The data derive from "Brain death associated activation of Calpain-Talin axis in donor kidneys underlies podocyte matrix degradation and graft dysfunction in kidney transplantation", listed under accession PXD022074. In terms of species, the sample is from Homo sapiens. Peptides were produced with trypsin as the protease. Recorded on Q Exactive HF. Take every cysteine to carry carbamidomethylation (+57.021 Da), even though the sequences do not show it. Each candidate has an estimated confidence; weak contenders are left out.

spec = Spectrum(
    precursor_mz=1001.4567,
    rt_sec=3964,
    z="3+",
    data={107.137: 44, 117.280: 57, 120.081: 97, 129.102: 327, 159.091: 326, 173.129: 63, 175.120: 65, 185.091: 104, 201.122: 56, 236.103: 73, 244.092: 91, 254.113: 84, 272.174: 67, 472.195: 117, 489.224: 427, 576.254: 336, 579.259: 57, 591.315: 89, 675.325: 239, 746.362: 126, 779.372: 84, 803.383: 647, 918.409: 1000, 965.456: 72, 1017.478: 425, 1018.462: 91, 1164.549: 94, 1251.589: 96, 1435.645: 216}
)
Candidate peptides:
* SLKFDGMWIDMNEPSSFVN[+0.9840]GAVSPGCR (confident, 99%)
PTMs: deamidation on N19
Error: +2.5 ppm
Explained intensity: 82%
Bonds covered: 14 of 26
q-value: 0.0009
Taxon: Homo sapiens
Fragment assignments: 120.081 imm(F), 159.091 imm(W), 173.129 a2, 175.120 y1, 185.091 internal-PS, 201.122 b2, 244.092 internal-NE, 472.195 y4-NH3, 489.224 y4, 576.254 y5, 591.315 b5, 675.325 y6, 746.362 y7, 779.372 b7, 803.383 y8, 918.409 y9, 965.456 b8, 1017.478 y10, 1164.549 y11, 1251.589 y12